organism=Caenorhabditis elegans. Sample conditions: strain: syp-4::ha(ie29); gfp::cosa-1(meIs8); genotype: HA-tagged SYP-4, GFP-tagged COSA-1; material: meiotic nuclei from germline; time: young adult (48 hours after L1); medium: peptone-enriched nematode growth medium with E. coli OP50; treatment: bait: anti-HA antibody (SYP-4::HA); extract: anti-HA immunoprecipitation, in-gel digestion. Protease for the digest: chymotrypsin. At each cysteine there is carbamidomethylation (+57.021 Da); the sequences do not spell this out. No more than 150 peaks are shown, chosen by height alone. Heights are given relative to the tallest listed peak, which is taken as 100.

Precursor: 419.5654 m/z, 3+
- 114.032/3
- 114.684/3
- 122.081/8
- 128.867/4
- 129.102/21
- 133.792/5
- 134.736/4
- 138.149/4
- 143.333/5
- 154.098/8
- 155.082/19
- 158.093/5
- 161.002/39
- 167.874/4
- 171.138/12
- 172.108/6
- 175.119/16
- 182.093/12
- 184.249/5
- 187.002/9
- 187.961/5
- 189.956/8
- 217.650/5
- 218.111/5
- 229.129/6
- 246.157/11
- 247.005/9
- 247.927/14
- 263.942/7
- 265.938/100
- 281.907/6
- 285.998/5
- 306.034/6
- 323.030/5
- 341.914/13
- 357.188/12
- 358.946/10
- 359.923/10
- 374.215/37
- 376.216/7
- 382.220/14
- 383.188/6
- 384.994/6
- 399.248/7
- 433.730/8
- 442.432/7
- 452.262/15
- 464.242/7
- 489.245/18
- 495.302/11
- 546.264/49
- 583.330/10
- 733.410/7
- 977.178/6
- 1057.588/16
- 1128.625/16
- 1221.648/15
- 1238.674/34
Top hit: QAIRNKGDQAR
Chance of being right: 0.99
Competing matches: none in contention
Modifications: none | From protein: Major sperm protein (tag-164, Q9XWB4) | Residues: 91-101 | Neutral mass: 1255.674 Da | Specificity: one end was not made by the enzyme
Peak annotations: y1-NH3 158.093, a2 172.108, y1 175.119, b2-H2O 182.093, y2-NH3 229.129, y2 246.157, y3-NH3 357.188, y3 374.215, b7-NH3++ 376.216, internal RNK 399.248, b8-NH3++ 433.730, b4-NH3 452.262, y8-NH3++ 464.242, y4 489.245, y5 546.264, b5 583.330, y9 1057.588, y10 1128.625